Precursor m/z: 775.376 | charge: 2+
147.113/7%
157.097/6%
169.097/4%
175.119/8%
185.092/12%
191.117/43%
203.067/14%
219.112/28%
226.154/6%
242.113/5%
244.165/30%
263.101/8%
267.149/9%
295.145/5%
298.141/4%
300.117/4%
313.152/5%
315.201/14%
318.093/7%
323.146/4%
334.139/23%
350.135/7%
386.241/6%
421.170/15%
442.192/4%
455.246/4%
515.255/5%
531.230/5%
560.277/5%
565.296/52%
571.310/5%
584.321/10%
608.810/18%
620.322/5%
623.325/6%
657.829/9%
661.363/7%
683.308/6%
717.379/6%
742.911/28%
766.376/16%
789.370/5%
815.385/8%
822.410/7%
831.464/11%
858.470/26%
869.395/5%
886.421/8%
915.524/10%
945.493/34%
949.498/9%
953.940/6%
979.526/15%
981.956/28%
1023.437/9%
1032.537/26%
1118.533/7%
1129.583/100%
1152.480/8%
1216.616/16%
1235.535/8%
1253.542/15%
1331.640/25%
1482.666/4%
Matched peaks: [(147.113, "y1 +K"), (244.165, "y2 +P"), (315.201, "y3 +A"), (386.241, "y4 +A"), (858.470, "y9"), (945.493, "y10 +S"), (1032.537, "y11 +S"), (1129.583, "y12 +P"), (565.296, "y12(2+)"), (1216.616, "y13 +S"), (608.810, "y13(2+)"), (1331.640, "y14 +D"), (219.112, "b2 +AF"), (334.139, "b3 +D"), (421.170, "b4 +S"), (226.154, "y2-H2O"), (191.117, "a2"), (766.376, "prec-H2O(2+)"), (157.097, "int(SP-CO)"), (169.097, "int(AP)"), (185.092, "int(SP)"), (203.067, "int(DS)"), (263.101, "int(FD)"), (300.117, "int(DSP)"), (350.135, "int(FDS)")]
First choice: AFDSPSSSSANLAAPK
Certainty: secure
Could also be: n/a
Mods: none
Chemical formula: C66H104N18O25
Calculated mass: 1548.7420 Da
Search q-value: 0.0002
Neutral mass: 1548.737 Da
Residues the ladder does not order: A1-F2, S8-L12

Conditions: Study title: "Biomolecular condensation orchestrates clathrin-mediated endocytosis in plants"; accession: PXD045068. Sample from Arabidopsis thaliana. Recorded for this sample: strain: PSB-D; material: cell suspension culture. Proteolysis was carried out with trypsin. Instrument used: Q Exactive.